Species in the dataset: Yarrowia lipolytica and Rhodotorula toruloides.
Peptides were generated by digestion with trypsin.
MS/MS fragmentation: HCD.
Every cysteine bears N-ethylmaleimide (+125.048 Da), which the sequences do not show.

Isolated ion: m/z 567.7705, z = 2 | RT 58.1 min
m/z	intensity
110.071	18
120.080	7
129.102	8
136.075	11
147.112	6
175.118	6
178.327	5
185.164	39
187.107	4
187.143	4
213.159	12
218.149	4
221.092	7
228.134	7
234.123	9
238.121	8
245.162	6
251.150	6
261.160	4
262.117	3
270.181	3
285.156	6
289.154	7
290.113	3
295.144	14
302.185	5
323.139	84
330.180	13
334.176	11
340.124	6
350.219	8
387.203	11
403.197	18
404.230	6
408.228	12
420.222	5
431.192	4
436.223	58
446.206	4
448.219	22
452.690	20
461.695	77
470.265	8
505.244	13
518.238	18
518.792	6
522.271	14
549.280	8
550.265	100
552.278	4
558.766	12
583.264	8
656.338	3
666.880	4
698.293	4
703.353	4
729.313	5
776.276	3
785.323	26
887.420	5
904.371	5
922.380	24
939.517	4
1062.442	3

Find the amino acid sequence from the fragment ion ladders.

Taking the precursor at m/z 567.7705 with its charge of 2+, we get a neutral mass of 1133.526 Da.

y ions read from the C-terminal end; the starting point is water plus a proton (19.018):
y1 147.112: +128.094 = K
y2 218.149: +71.037 = A
y3 446.206: +228.057 = C(+125.05)
y4 583.264: +137.058 = H
y5 698.293: +115.029 = D
y6 785.323: +87.030 = S
y7 922.380: +137.057 = H
Subtracting the last y ion from MH+: 212.15 = possibly L/I + V

Starting from a proton (1.007), the b series reads from the N-terminus:
b2 213.159: +212.152 = possibly L/I + V
b3 350.219: +137.060 = H
b5 552.278: +202.059 = possibly A + M, or D + S

That gives (212.152 Da)HSDHCAK; these steps do not settle the rest.

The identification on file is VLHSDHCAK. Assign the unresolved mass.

VL weighs 212.152, for the gap of 212.152.
Its calculated mass is 1133.529 Da, and the precursor gives 1133.526.

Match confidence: 99%
Annotated peaks:
461.695 y7++
185.164 a2
785.323 y6
922.380 y7
452.690 y7-H2O++
110.071 imm. H
518.238 y8++
558.766 prec-H2O++
213.159 b2
583.264 y4
350.219 b3
129.102 y1-H2O
147.112 y1
340.124 internal-HSD
904.371 y7-H2O
446.206 y3
698.293 y5
552.278 b5
218.149 y2